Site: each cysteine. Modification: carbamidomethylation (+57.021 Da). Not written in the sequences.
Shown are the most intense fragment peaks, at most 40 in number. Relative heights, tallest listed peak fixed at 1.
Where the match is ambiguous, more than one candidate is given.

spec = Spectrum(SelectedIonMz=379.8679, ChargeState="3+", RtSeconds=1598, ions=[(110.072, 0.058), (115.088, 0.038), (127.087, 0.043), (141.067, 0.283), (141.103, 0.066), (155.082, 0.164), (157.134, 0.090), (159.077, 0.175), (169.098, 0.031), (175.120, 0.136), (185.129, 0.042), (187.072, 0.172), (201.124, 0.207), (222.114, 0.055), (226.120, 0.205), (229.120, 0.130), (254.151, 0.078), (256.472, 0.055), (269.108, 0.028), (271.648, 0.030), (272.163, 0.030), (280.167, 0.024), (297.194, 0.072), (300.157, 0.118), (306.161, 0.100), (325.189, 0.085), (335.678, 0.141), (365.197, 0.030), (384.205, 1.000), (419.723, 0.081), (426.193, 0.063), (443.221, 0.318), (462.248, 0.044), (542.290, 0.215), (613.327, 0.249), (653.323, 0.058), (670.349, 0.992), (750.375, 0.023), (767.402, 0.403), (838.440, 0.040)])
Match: ADLAPGAVHMR
Certainty: very high, 99%
Modified residues: none
Calculated mass: 1136.5761 Da
Error: +5.1 ppm
Bond coverage: 9 of 10
Species: Homo sapiens
Assigned peaks: 110.072 -> immonium H | 127.087 -> internal PG-CO | 141.103 -> internal AP-CO | 155.082 -> internal PG | 157.134 -> internal LA-CO | 159.077 -> a2 | 169.098 -> internal AP | 175.120 -> y1 | 185.129 -> internal LA | 187.072 -> b2 | 201.124 -> internal DL-CO | 222.114 -> y3²⁺ | 226.120 -> internal APG | 229.120 -> internal DL | 269.108 -> internal HM | 271.648 -> y4²⁺ | 272.163 -> a3 | 300.157 -> b3 | 306.161 -> y2 | 325.189 -> internal PGAV | 335.678 -> y6²⁺ | 365.197 -> internal GAVH | 384.205 -> y7²⁺ | 419.723 -> y8²⁺ | 426.193 -> y3-NH3 | 443.221 -> y3 | 462.248 -> internal PGAVH | 542.290 -> y4 | 613.327 -> y5 | 653.323 -> y6-NH3 | 670.349 -> y6 | 750.375 -> y7-NH3 | 767.402 -> y7 | 838.440 -> y8

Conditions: The sample under study is from Homo sapiens. Fragmentation = HCD.